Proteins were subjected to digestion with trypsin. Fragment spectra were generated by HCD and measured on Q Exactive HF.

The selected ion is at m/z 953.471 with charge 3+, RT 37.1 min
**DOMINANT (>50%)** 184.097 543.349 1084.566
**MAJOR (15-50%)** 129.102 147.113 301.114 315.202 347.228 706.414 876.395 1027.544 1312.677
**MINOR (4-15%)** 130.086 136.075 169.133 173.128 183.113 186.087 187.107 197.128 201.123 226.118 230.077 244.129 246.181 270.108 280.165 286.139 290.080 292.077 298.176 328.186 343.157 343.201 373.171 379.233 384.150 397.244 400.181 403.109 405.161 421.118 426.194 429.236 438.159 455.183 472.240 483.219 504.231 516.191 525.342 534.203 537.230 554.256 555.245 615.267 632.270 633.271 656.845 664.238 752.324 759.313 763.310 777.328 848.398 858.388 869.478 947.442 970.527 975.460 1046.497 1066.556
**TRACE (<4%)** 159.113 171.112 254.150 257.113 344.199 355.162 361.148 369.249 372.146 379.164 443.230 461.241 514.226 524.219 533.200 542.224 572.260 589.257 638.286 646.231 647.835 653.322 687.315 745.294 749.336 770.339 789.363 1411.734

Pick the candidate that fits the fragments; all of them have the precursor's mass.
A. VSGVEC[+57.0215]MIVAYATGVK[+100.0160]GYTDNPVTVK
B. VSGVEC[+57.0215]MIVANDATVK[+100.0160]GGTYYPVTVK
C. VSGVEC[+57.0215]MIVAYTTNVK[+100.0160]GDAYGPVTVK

B
Tally of matched b and y ions: 13 for A, 21 for B and 13 for C.

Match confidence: 99%
Peak assignments: y(1)-H2O 129.10, y(1)-NH3 130.09, Y immonium 136.08, y(1) 147.11, a(2) 159.11, internal PV-CO 169.13, internal VA 171.11, internal TV-CO 173.13, internal TV-H2O 183.11, internal AN 186.09, b(2) 187.11, internal PV 197.13, internal TV 201.12, b(3)-H2O 226.12, internal ND 230.08, b(3) 244.13, y(2) 246.18, internal PVT-H2O 280.17, internal K[+100.0160]G 286.14, internal EC[+57.0215] 290.08, internal C[+57.0215]M 292.08, internal PVT 298.18, internal AND 301.11, a(4) 315.20, internal VK[+100.0160] 328.19, b(4) 343.20, internal MIV 344.20, y(3) 347.23, internal SGVE 373.17, internal GGTY 379.16, internal PVTV 397.24, internal VAND 400.18, internal EC[+57.0215]M-H2O 403.11, internal C[+57.0215]MI 405.16, internal EC[+57.0215]M 421.12, internal TVK[+100.0160] 429.24, internal YPVT 461.24, b(5) 472.24, internal C[+57.0215]MIV 504.23, y(5)-H2O 525.34, internal EC[+57.0215]MI 534.20, y(5) 543.35, b(6) 632.27, y(11)-H2O 2+ 647.84, y(11) 2+ 656.85, y(6) 706.41, b(7)-H2O 745.29, b(7) 763.31, a(8) 848.40, b(8)-H2O 858.39, y(7) 869.48, b(8) 876.40, y(8) 970.53, b(9) 975.46, y(9) 1027.54, b(10) 1046.50, y(10)-H2O 1066.56, y(10) 1084.57, y(11) 1312.68, y(12) 1411.73